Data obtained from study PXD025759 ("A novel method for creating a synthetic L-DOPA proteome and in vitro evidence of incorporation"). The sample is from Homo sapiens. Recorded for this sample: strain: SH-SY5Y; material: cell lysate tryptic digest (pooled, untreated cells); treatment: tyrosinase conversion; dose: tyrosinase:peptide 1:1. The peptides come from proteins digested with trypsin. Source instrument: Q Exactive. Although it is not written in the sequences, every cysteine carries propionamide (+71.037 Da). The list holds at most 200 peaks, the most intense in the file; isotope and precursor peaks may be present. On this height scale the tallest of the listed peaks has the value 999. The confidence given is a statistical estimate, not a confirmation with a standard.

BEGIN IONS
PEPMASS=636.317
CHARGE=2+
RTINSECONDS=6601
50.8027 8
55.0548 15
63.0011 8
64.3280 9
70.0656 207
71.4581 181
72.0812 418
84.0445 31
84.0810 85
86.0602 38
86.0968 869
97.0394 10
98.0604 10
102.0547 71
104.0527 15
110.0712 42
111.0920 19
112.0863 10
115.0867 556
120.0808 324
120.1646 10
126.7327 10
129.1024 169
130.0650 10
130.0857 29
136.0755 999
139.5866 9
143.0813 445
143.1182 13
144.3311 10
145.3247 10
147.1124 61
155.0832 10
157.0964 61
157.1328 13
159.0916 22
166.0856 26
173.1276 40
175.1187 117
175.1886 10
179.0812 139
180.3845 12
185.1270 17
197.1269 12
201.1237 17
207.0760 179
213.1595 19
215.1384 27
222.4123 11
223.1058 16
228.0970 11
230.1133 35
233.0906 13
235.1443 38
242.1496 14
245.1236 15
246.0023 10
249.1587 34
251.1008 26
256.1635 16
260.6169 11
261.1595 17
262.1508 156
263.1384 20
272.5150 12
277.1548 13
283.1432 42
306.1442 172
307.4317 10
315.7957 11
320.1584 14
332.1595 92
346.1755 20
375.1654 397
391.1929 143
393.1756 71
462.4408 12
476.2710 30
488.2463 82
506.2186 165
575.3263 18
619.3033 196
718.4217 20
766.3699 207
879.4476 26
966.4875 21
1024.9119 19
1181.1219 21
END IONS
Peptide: [+43.0058]-VYSLFLDESR (prob. 90%)
Elemental formula: C57H86N14O19
Calculated monoisotopic mass: 1270.6194 Da
Matched intensity: 73%
Cleavages seen: 9 of 9
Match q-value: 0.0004
Species: Homo sapiens
Matched peaks: y1 175.1187 | y2 262.1508 | y3 391.1929 | y4 506.2186 | y5 619.3033 | y6 766.3699 | y7 879.4476 | y8 966.4875 | b1 143.0813 | b2 306.1442 | b3 393.1756 | y2-NH3 245.1236 | b3-H2O 375.1654 | b4-H2O 488.2463 | a1 115.0867 | int. SL-CO 173.1276 | int. SL 201.1237 | int. YS-CO 223.1058 | int. YS-H2O 233.0906 | int. YS 251.1008 | int. LF 261.1595 | imm V 72.0812 | imm E-H2O 84.0445 | imm L/I 86.0968 | imm E 102.0547 | imm R-NH3 112.0863 | imm F 120.0808 | imm Y 136.0755